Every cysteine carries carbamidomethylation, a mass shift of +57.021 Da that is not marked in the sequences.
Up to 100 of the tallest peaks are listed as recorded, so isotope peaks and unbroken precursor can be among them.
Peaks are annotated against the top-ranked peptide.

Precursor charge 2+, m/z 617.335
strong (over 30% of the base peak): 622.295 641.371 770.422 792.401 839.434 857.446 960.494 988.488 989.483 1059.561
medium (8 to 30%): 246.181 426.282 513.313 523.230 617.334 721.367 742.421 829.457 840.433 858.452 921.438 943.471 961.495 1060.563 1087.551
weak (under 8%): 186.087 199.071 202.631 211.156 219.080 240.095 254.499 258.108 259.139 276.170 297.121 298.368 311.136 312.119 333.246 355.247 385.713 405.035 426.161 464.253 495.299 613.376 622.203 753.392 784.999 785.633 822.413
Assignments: 246.181: y2+ +VK, 464.253: y4+ +SM, 355.247: b3+ +RVV, 426.282: b4+ +A, 513.313: b5+ +S, 641.371: b6+ +Q, 770.422: b7+ +E, 385.713: b7++, 857.446: b8+ +S, 988.488: b9+ +M, 1087.551: b10+ +V, 1059.561: y10-H2O+, 495.299: b5-H2O+, 753.392: b7-NH3+, 839.434: b8-H2O+, 613.376: a6+, 742.421: a7+, 829.457: a8+, 960.494: a9+, 617.334: prec++, 219.080: int SM, 258.108: int QE, 840.433: b8-H2O+ isotope, 858.452: b8+ isotope, 961.495: a9+ isotope, 1060.563: y10-H2O+ isotope
Assignment: RVVASQESMVK (99%)
Explained intensity: 72%
Backbone bonds with an ion: 8 of 10
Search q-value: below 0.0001
From protein: Uncharacterized protein (LMXM_32_2440, E9B483)
Residues: 212-222
Organism: Leishmania mexicana
Observed mass: 1232.655 Da

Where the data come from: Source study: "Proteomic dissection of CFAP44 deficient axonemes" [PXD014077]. The specimen is from Leishmania mexicana MHOM/GT/2001/U1103. Sample details: strain: MHOM/GT/2001/U1103 Cas9 T7; material: flagellar skeletons (axonemes) of promastigotes; genotype: parental (Cas9 T7); extract: detergent- and salt-insoluble flagellar skeleton fraction. Protein cleavage by trypsin. Fragmentation by HCD; spectra measured on Q Exactive.